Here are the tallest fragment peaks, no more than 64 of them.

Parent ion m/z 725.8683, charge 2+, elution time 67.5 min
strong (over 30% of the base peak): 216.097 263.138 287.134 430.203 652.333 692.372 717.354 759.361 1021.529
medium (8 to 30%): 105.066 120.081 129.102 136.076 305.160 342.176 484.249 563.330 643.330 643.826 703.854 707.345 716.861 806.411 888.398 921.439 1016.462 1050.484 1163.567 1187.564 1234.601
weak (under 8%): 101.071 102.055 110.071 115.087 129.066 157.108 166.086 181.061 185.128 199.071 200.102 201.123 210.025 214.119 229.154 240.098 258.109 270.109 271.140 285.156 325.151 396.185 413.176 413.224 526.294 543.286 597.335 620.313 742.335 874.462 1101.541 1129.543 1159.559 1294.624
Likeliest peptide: RGTDLTDEQIRF
Confidence: 99%
Intensity explained: 39%; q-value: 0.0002; Protein match: RNA-binding protein 12B (RBM12B, Q8IXT5); Species: Homo sapiens; Measured neutral mass: 1449.722 Da
Assigned peaks:
101.071	Imm-Q
102.055	Imm-E
120.081	Imm-F
166.086	y1
305.160	y2-NH3
413.176	b4-NH3
430.203	b4
543.286	b5
563.330	y4
643.330	b11^2
692.372	y5
716.861	parent-H2O^2
717.354	parent-NH3^2
742.335	b7-NH3
759.361	b7
888.398	b8
1016.462	b9
1021.529	y8
1129.543	b10
1294.624	y11

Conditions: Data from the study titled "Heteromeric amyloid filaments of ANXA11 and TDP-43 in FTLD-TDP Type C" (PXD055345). organism=Homo sapiens. Conditions of this sample: material: prefrontal cortex, sarkosyl-insoluble filament extract; clinical group: FTLD-TDP type C; extract: sarkosyl-insoluble, chymotrypsin digest; fraction: 2. Protein digestion was performed with chymotrypsin. MS instrument: Q Exactive Plus | fragmentation: HCD.